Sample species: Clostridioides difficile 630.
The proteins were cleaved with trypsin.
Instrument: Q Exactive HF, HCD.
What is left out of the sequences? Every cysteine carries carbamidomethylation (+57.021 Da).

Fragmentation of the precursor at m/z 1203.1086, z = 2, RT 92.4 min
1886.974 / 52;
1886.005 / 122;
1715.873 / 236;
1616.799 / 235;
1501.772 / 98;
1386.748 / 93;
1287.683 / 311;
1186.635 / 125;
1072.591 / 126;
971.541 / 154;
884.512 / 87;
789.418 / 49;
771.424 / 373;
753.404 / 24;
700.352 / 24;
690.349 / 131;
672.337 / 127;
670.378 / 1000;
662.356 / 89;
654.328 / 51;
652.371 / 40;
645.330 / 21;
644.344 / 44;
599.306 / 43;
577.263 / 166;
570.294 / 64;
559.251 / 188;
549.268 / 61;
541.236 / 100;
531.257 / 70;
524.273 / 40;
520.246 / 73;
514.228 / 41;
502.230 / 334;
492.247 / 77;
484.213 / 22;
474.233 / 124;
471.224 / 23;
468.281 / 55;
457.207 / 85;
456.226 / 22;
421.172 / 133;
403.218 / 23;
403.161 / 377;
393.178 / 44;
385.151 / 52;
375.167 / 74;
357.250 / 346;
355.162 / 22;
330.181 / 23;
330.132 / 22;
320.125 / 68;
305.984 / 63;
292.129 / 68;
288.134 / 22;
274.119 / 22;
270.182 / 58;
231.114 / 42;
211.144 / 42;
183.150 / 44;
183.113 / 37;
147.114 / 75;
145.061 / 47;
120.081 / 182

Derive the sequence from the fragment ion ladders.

The precursor ion at m/z 1203.1086 carries charge 2+, so its neutral mass is 2404.203 Da.

y ladder from the C-terminus, baseline water + proton = 19.018:
y1 147.114: +128.096 = K
y3 357.250: +210.136 = a gap that may be L/I + P (this step gives no order)
y? 670.378: +313.128 = a stretch of undetermined residues
y? 771.424: +101.046 = T
y? 884.512: +113.088 = L/I
y? 971.541: +87.029 = S
y? 1072.591: +101.050 = T
y? 1186.635: +114.044 = N
y? 1287.683: +101.048 = T
y? 1386.748: +99.065 = V
y? 1501.772: +115.024 = D
y? 1616.799: +115.027 = D
y? 1715.873: +99.074 = V
From the last y ion to the whole peptide (MH+): 689.34 = a stretch of undetermined residues

b series from the N-terminal end, starting value H+ (1.007):
b? 320.125: +319.118 = a stretch of undetermined residues
b? 421.172: +101.047 = T
b? 520.246: +99.074 = V
b? 577.263: +57.017 = G
b? 690.349: +113.086 = L/I
b? 789.418: +99.069 = V

That gives [319.118 Da]TVGLVDDVTNTSLT[313.128 Da][210.136 Da]K; these steps do not settle the rest. Any L could be I.

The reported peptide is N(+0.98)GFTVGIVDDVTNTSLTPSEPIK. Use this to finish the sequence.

319.118 Da is N(+0.98)GF, whose residues add up to 319.117.
313.128 Da is PSE, whose residues add up to 313.127.
210.136 Da is PI, whose residues add up to 210.137.
Calculated mass 2404.201 Da; observed 2404.203 Da.

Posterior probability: 99%
Ions assigned: y6 670.378, b4-H2O 403.161, y7 771.424, y3 357.250, b5-H2O 502.230, y12 1287.683, y16 1715.873, y15 1616.799, b6-H2O 559.251, immonium F 120.081, b6 577.263, y9 971.541, b4 421.172, b7 690.349, b7-H2O 672.337, y10 1072.591, y11 1186.635, y14 1501.772, y13 1386.748, a7 662.356, y8 884.512, a5 492.247, y1 147.114, b5 520.246, b3 320.125, a3 292.129, a6 549.268, internal VGI 270.182, y4-H2O 468.281, b8 789.418, a2 145.061, internal PI-CO 183.150, y12++ 644.344, a4 393.178, internal PI 211.144, internal PSEPI 524.273, y6-H2O 652.371, internal TSLT 403.218, internal VDD 330.132